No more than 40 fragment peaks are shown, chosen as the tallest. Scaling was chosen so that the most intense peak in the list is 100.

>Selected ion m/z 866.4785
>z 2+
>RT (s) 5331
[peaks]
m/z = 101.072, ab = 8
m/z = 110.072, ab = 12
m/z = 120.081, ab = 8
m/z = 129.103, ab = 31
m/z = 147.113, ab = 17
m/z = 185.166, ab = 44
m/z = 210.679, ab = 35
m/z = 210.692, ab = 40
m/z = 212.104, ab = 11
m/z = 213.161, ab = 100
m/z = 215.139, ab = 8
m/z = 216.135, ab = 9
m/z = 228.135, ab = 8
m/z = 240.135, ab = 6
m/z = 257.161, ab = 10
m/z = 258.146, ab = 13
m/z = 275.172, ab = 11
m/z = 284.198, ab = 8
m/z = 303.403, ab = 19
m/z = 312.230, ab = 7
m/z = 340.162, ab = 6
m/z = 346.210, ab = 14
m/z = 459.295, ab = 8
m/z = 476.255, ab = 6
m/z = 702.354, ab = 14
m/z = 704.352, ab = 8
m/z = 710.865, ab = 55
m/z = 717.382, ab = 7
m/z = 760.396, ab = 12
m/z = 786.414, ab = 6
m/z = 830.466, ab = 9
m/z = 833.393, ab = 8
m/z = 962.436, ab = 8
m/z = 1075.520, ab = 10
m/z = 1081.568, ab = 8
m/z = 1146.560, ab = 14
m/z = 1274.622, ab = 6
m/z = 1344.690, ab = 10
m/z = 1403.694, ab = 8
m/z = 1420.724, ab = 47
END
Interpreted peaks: imm(Q) 101.072; imm(H) 110.072; y1-H2O 129.103; y1 147.113; a2 185.166; internal PN 212.104; b2 213.161; y2-H2O 257.161; y2-NH3 258.146; y2 275.172; b3 312.230; internal PNQ 340.162; y3 346.210; y4 459.295; y12-NH3^2+ 702.354; internal PNQNHL 704.352; y12^2+ 710.865; y6 717.382; y13^2+ 760.396; y7 830.466; y9 1081.568; y12-NH3 1403.694; y12 1420.724
Putative peptide: LVVPNQNHLEELAQK [0.99]
PTMs: none
Theoretical neutral mass: 1730.9315 Da
Backbone bonds with an ion: 9 of 14
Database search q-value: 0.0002
Neutral mass: 1730.942 Da
Residues the ladder does not order: L1-V2, P4-Q6, N7-H8

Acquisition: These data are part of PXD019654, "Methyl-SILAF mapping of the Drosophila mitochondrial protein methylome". Material from Drosophila melanogaster was analysed. Digestion enzyme: trypsin. Dissociation method: HCD.